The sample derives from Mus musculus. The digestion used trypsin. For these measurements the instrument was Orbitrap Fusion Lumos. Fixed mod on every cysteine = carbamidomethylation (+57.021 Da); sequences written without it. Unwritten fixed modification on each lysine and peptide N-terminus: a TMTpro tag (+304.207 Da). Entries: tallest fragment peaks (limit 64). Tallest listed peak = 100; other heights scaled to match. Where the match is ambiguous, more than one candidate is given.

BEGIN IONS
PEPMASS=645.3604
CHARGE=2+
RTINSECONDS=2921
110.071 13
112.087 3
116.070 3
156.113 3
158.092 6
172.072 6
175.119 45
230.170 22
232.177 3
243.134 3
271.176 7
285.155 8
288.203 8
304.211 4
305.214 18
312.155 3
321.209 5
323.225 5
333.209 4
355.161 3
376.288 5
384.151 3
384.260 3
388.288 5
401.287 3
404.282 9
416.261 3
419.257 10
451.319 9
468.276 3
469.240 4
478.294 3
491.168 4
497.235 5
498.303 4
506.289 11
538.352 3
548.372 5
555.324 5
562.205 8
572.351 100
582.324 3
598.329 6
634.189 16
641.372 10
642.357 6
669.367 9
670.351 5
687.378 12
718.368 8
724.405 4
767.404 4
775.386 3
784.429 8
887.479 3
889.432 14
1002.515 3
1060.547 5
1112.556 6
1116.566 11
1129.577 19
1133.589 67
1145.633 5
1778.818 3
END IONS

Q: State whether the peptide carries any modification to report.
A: Affirmative: deamidation on N4.

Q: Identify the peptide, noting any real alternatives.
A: NSPN[+0.9840]GNLIR
Probability correct: 0.99
Other possibilities: none in contention

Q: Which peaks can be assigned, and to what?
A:
| m/z | ion |
|---|---|
| 112.087 | immonium R-NH3 |
| 158.092 | y1-NH3 |
| 172.072 | GN internal |
| 175.119 | y1 |
| 271.176 | y2-NH3 |
| 285.155 | GNL internal |
| 288.203 | y2 |
| 305.214 | tag ion |
| 384.151 | PN[+0.9840]GN internal |
| 384.260 | y3-NH3 |
| 401.287 | y3 |
| 419.257 | b1 |
| 478.294 | a2 |
| 497.235 | PN[+0.9840]GNL internal |
| 498.303 | y4-NH3 |
| 506.289 | b2 |
| 555.324 | y5-NH3 |
| 572.351 | y5 |
| 670.351 | y6-NH3 |
| 687.378 | y6 |
| 718.368 | b4 |
| 767.404 | y7-NH3 |
| 775.386 | b5 |
| 784.429 | y7 |
| 889.432 | b6 |
| 1002.515 | b7 |

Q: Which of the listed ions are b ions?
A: b1, b2, b4, b5, b6 and b7.